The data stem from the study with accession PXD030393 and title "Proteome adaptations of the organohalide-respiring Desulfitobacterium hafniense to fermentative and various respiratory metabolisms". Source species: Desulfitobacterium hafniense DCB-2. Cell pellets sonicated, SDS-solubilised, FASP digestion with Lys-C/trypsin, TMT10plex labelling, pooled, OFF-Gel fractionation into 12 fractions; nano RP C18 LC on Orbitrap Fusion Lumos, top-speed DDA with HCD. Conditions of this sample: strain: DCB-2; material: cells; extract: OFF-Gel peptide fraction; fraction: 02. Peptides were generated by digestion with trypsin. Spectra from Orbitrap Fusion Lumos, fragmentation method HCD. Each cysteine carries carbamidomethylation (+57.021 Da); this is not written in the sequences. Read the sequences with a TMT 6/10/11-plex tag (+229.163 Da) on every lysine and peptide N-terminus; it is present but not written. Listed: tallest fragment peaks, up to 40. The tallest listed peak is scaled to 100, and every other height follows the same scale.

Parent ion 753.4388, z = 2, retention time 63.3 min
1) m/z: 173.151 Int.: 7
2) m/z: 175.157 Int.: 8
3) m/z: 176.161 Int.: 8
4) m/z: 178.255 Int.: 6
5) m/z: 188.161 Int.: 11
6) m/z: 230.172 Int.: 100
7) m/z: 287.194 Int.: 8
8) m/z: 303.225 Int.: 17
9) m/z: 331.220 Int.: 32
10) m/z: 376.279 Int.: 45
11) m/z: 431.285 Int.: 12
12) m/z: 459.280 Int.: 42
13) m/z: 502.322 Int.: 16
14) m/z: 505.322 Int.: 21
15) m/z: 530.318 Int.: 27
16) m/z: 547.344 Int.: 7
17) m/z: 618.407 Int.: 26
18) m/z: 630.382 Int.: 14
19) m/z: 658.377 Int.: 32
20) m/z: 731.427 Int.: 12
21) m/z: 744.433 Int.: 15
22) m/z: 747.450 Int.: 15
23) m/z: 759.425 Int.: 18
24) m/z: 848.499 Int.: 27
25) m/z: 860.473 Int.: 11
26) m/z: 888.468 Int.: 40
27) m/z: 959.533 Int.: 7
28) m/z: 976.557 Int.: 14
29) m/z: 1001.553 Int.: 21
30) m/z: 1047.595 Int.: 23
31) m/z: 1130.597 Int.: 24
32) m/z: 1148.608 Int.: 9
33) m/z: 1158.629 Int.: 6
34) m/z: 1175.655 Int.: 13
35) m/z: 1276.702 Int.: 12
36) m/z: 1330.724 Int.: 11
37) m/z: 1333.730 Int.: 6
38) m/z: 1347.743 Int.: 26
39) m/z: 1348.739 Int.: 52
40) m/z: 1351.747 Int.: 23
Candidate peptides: {"TQAQTELEK": 0.99}
Elemental formula: C59[13C]8H114N14[15N]2O22; Bonds covered: 8 of 8; Protein's organism: Desulfitobacterium hafniense; Neutral mass: 1504.863 Da
Fragment annotation:
1) m/z: 173.151 Int.: 7 ?
2) m/z: 175.157 Int.: 8 ?
3) m/z: 176.161 Int.: 8 ?
4) m/z: 178.255 Int.: 6 ?
5) m/z: 188.161 Int.: 11 ?
6) m/z: 230.172 Int.: 100 cleaved tag
7) m/z: 287.194 Int.: 8 ?
8) m/z: 303.225 Int.: 17 a1
9) m/z: 331.220 Int.: 32 b1
10) m/z: 376.279 Int.: 45 y1
11) m/z: 431.285 Int.: 12 a2
12) m/z: 459.280 Int.: 42 b2
13) m/z: 502.322 Int.: 16 a3
14) m/z: 505.322 Int.: 21 y2
15) m/z: 530.318 Int.: 27 b3
16) m/z: 547.344 Int.: 7 ?
17) m/z: 618.407 Int.: 26 y3
18) m/z: 630.382 Int.: 14 a4
19) m/z: 658.377 Int.: 32 b4
20) m/z: 731.427 Int.: 12 a5
21) m/z: 744.433 Int.: 15 precursor-H2O++
22) m/z: 747.450 Int.: 15 y4
23) m/z: 759.425 Int.: 18 b5
24) m/z: 848.499 Int.: 27 y5
25) m/z: 860.473 Int.: 11 a6
26) m/z: 888.468 Int.: 40 b6
27) m/z: 959.533 Int.: 7 y6-NH3
28) m/z: 976.557 Int.: 14 y6
29) m/z: 1001.553 Int.: 21 b7
30) m/z: 1047.595 Int.: 23 y7
31) m/z: 1130.597 Int.: 24 b8
32) m/z: 1148.608 Int.: 9 ?
33) m/z: 1158.629 Int.: 6 y8-NH3
34) m/z: 1175.655 Int.: 13 y8
35) m/z: 1276.702 Int.: 12 ?
36) m/z: 1330.724 Int.: 11 ?
37) m/z: 1333.730 Int.: 6 ?
38) m/z: 1347.743 Int.: 26 ?
39) m/z: 1348.739 Int.: 52 ?
40) m/z: 1351.747 Int.: 23 ?